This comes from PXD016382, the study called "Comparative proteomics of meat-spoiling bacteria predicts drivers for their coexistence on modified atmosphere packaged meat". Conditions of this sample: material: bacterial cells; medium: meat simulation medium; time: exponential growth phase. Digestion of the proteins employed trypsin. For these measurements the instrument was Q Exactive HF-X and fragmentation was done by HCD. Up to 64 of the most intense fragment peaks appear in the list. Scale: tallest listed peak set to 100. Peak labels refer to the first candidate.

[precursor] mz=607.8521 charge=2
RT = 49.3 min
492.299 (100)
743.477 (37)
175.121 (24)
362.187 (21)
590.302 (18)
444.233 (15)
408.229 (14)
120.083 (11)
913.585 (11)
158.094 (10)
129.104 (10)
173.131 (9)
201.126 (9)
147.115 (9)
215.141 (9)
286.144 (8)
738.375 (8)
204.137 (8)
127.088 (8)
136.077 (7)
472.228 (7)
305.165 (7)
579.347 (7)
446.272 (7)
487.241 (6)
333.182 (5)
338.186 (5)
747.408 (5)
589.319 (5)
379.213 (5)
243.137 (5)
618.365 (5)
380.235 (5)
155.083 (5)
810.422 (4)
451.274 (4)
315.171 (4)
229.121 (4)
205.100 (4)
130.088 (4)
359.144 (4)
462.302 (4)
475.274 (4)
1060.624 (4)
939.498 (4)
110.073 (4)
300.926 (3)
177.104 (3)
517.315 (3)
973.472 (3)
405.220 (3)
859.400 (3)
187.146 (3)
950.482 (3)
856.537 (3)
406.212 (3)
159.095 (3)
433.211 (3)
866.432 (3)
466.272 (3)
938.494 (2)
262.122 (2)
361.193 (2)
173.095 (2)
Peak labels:
  743.477 y7+
  444.233 a5+
  408.229 b5-CH4SO+
  913.585 y9+
  129.104 y1-H2O+
  147.115 y1+
  127.088 a2+
  472.228 b5+
  579.347 y11++
  155.083 b2+
  130.088 y1-NH3+
  359.144 b4+
  462.302 y4+
  1060.624 y10+
Top candidate: GPM(+15.99)GLPALTTIK - good
Mods: oxidation on M3
Calculated monoisotopic mass: 1213.6740 Da
Mass error: +12.8 ppm
Share of listed intensity explained: 26%
Bond coverage: 7 of 11
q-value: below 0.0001
Measured neutral mass: 1213.690 Da
Apparently also in the isolation window: LSHISTGGGASLEYLEGK [z=3] - b2+ 201.126, y2+ 204.137, y3+ 333.182, b3+ 338.186, b4+ 451.274, y6+ 738.375, b9+ 810.422, y8+ 938.494